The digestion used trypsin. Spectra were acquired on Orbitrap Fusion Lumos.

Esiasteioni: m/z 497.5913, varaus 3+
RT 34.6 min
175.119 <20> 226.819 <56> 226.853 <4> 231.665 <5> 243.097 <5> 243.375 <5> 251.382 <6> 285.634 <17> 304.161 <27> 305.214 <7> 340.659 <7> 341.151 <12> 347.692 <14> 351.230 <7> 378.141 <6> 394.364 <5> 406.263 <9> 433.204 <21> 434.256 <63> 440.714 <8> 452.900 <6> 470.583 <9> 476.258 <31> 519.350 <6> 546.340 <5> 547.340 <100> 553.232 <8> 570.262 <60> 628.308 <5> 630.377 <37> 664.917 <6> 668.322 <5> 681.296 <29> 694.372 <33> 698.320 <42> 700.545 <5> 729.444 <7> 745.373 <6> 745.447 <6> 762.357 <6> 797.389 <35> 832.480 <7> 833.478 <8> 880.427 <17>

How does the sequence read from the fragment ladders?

The precursor appears at m/z 497.5913 with charge 3+; its neutral mass is 1489.752 Da.

y series, read from the C-terminus, starting from water plus a proton (19.018):
y1 175.119: +156.101 = R
y2 304.161: +129.042 = E
y3 433.204: +129.043 = E
y4 570.262: +137.058 = H
y5 698.320: +128.058 = Q
y6 797.389: +99.069 = V
From the final y ion to the whole peptide (MH+): 693.37 = an unresolved gap

b ladder as read from the N-terminus, with a proton (1.007) as the base:
b1 434.256: +433.249 = E with the terminal +304.21
b2 547.340: +113.084 = L/I
b3 694.372: +147.032 = M(+15.99)

The peptide matched here is (tmtpro)-ELM(ox)VQHEER; its mass is calculated as 1489.752 Da. The mass differences alone cannot distinguish L from I.

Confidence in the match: 99%
Assigned peaks: 175.119 y1+, 304.161 y2+, 433.204 y3+, 570.262 y4+, 285.634 y4++, 698.320 y5+, 797.389 y6+, 434.256 b1+, 547.340 b2+, 694.372 b3+, 553.232 y4-NH3+, 681.296 y5-NH3+, 340.659 y5-H2O++, 341.151 y5-NH3++, 880.427 y7-CH4SO+, 630.377 b3-CH4SO+, 729.444 b4-CH4SO+, 406.263 a1+, 519.350 a2+, 476.258 prec-CH4SO+++, 305.214 tag ion